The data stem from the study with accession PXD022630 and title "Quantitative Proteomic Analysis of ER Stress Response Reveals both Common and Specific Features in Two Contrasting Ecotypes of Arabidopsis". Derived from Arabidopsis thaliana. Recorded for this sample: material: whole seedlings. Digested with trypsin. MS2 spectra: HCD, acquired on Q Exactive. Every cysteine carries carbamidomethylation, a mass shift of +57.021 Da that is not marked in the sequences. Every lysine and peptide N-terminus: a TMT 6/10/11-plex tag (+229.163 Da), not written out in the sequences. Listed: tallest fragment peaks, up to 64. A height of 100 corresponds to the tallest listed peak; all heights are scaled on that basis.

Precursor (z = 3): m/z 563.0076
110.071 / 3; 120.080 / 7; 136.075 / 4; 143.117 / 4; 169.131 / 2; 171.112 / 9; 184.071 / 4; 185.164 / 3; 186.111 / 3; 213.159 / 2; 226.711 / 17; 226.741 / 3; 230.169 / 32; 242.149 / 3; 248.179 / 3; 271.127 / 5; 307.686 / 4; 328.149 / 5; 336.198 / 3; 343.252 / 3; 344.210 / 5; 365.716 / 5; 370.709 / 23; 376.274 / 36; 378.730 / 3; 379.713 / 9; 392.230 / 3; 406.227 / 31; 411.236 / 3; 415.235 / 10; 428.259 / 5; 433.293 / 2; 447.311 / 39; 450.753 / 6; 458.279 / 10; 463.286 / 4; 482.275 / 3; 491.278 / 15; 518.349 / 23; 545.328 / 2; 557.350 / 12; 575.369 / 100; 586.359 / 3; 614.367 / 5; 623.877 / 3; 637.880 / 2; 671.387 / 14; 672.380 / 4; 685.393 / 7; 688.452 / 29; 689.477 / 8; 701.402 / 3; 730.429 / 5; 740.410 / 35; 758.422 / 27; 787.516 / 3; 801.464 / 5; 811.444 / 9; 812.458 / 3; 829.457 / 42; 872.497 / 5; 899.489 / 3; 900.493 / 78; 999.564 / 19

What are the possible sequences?
IDVGGSAAVLGAAK, probability 99%

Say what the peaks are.
y4+ 575.369 | b8+ 900.493 | b7+ 829.457 | y2+ 447.311 | y1+ 376.274 | b6-H2O+ 740.410 | whole tag 230.169 | y5+ 688.452 | b6+ 758.422 | y3+ 518.349 | b9+ 999.564 | b5+ 671.387 | b3+ 557.350 | b2+ 458.279 | int. AV 171.112 | b7-H2O+ 811.444 | a8+ 872.497 | a7+ 801.464 | a6+ 730.429 | b4+ 614.367 | int. AV-CO 143.117 | b5+ isotope 672.380 | int. VL-CO 185.164 | int. AAV 242.149 | b1+ 343.252 | y6+ 787.516 | b7-H2O+ isotope 812.458 | int. VL 213.159

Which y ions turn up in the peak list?
y1, y2, y3, y4, y5 and y6.

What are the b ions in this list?
b1, b2, b3, b4, b5, b6, b7, b8 and b9.